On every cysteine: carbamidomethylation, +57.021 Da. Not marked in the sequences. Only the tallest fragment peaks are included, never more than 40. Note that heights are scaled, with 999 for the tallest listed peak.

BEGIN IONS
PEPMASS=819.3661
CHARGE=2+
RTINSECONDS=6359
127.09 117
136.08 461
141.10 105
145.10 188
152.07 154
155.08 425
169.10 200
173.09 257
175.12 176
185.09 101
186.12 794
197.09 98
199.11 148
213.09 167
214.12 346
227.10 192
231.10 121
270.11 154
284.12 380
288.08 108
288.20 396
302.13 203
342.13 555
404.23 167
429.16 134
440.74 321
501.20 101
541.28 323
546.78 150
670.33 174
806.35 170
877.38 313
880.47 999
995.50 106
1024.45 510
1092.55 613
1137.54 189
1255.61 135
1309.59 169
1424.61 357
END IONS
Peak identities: y1 (175.12) | a2 (186.12) | b2-17 (197.09) | b2 (214.12) | int(DGD) (288.08) | y2 (288.20) | b5 (501.20) | y6 (806.35) | y7 (877.38) | y8 (1024.45) | y9 (1137.54) | y11 (1309.59) | y12 (1424.61)
Assignment: NVDGDIFACENDLR
Probability: 0.99
PTMs: only the fixed ones
Cleavages seen: 8 of 13
Protein match: Large ribosomal subunit protein mL49 (mrpl-49, Q21939)
Protein positions: 133-146
Order not fixed by the main ion series: N1-V2, G4-D5, C9-D12

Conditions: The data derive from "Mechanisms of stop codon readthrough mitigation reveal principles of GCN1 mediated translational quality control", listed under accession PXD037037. Species in the dataset: Caenorhabditis elegans and Homo sapiens. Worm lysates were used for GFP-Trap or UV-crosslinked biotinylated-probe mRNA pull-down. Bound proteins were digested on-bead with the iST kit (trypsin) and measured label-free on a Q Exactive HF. Protease used: trypsin. Acquisition details: instrument Q Exactive HF, fragmentation HCD.